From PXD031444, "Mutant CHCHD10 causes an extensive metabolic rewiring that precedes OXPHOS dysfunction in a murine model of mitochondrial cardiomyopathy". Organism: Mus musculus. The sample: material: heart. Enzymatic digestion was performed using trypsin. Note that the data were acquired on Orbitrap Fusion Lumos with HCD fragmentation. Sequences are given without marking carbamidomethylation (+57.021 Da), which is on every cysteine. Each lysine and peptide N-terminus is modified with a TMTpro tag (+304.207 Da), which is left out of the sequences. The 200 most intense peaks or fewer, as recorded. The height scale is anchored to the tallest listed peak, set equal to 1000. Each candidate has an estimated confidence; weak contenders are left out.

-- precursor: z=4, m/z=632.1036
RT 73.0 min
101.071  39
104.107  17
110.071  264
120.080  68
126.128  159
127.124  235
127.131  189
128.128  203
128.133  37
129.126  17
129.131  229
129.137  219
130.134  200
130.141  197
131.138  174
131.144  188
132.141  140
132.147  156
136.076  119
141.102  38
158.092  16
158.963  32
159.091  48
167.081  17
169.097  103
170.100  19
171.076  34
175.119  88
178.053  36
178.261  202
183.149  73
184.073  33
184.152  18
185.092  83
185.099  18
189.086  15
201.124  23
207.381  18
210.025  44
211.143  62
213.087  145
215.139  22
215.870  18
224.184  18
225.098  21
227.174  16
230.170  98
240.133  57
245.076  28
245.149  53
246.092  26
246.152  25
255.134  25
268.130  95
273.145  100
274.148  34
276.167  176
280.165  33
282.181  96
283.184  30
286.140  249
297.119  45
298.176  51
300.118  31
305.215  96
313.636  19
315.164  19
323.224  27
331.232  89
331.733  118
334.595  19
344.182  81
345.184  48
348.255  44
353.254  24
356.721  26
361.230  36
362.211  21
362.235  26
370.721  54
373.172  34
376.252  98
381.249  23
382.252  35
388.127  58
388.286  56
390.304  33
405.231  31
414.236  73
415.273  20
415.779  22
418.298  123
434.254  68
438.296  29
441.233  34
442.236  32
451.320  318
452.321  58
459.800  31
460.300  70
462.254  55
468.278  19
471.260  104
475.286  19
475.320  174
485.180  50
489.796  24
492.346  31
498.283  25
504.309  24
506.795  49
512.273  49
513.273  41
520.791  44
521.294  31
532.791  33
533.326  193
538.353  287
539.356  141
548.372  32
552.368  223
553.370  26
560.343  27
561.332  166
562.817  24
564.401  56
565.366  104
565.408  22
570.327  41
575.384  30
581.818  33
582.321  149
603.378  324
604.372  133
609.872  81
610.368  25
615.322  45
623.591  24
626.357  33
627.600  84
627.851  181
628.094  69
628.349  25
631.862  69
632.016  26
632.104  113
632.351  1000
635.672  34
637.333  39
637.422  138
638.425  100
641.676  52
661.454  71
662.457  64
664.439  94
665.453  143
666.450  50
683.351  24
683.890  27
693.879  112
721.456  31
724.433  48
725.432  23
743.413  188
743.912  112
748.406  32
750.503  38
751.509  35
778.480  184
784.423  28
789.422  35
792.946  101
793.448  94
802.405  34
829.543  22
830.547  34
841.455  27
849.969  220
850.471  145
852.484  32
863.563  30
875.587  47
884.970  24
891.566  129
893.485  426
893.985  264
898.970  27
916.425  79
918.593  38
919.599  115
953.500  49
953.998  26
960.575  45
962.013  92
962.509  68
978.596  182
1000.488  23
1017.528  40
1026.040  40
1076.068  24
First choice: AVQHSNVVINLIGREWETR
Posterior probability: 0.99
Molecular formula: C105[13C]7H182N32[15N]2O32
Theoretical neutral mass: 2524.3835 Da
Protein: NADH dehydrogenase [ubiquinone] 1 alpha subcomplex subunit 9, mitochondrial (Ndufa9, Q9DC69)
Protein positions: 119-137
Measured neutral mass: 2524.385 Da
Explained peaks: 175.119 y1, 276.167 y2, 637.333 y10++, 693.879 y11++, 743.413 y12++, 792.946 y13++, 849.969 y14++, 893.485 y15++, 962.013 y16++, 641.676 y16+++, 1026.040 y17++, 376.252 b1, 475.320 b2, 603.378 b3, 370.721 b4++, 414.236 b5++, 471.260 b6++, 520.791 b7++, 570.327 b8++, 683.890 b10++, 784.423 b18+++, 158.092 y1-NH3, 916.425 y7-NH3, 841.455 y14-NH3++, 884.970 y15-NH3++, 953.500 y16-NH3++, 1017.528 y17-NH3++, 362.211 b4-NH3++, 405.231 b5-H2O++, 462.254 b6-H2O++, 348.255 a1, 575.384 a3, 627.600 parent-H2O++++, 627.851 parent-NH3++++, 632.104 parent++++, 101.071 Q immonium, 110.071 H immonium, 159.091 W immonium, 305.215 intact tag, 126.128 reporter ion, 127.124 reporter ion, 127.131 reporter ion, 128.128 reporter ion, 128.133 reporter ion, 129.126 reporter ion, 129.131 reporter ion, 129.137 reporter ion, 130.134 reporter ion, 130.141 reporter ion, 131.138 reporter ion, 131.144 reporter ion, 132.141 reporter ion, 132.147 reporter ion, 521.294 b7++ isotope, 743.912 y12++ isotope, 793.448 y13++ isotope, 850.471 y14++ isotope, 893.985 y15++ isotope, 953.998 y16-NH3++ isotope, 962.509 y16++ isotope